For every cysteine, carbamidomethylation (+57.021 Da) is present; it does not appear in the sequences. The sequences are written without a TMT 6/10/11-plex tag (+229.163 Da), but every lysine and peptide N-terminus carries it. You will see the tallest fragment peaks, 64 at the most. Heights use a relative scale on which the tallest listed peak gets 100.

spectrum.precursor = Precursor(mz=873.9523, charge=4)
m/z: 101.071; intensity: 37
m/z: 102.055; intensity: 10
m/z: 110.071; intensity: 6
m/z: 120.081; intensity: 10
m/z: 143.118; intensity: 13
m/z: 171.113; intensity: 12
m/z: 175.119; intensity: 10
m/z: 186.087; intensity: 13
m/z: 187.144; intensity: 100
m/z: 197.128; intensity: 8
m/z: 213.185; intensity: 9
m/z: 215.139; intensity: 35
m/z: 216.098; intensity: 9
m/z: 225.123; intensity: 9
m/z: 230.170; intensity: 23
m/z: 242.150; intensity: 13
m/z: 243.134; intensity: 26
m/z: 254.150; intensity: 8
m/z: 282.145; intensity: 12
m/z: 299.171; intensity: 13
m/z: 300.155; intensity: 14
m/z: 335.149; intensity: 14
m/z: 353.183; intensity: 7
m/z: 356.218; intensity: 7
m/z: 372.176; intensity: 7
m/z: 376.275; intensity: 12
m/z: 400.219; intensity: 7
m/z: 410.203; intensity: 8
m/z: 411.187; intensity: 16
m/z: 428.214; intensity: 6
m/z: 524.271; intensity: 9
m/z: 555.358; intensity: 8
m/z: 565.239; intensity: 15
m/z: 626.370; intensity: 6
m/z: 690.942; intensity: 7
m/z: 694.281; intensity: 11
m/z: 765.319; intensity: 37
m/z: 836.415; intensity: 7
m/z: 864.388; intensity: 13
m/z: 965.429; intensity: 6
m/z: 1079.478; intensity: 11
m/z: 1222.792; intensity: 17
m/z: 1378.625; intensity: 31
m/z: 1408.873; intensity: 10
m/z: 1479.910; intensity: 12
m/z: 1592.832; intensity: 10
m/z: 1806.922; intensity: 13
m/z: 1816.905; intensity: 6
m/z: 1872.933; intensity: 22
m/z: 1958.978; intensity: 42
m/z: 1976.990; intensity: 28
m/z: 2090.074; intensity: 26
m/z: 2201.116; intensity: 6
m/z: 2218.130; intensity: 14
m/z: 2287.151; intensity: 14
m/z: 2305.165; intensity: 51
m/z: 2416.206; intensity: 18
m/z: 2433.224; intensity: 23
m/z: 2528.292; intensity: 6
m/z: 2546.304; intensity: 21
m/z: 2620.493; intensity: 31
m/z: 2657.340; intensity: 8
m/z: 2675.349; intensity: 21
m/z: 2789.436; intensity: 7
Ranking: {"QGLEIELQSQLSMKAGLENTVAETECR": "90%"}
Modifications: only the fixed ones; Precursor mass error: -5.9 ppm; Intensity explained: 22%
Fragment ions: 101.071 -> immonium Q, 102.055 -> immonium E, 175.119 -> y1, 230.170 -> intact tag, 335.149 -> y2, 565.239 -> y4, 694.281 -> y5, 765.319 -> y6, 864.388 -> y7, 965.429 -> y8, 1079.478 -> y9, 1378.625 -> y12, 1806.922 -> y14

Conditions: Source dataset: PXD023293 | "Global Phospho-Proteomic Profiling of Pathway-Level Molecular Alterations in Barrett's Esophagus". Taxonomy: Homo sapiens. Recorded for this sample: material: esophageal biopsy; multiplexed: Barrett's esophagus, paired adjacent normal and non-Barrett's control biopsies. Protein digestion was performed with trypsin. Instrument of acquisition: Q Exactive HF-X. Fragments with a clear isotope pattern were recalculated as singly charged ions.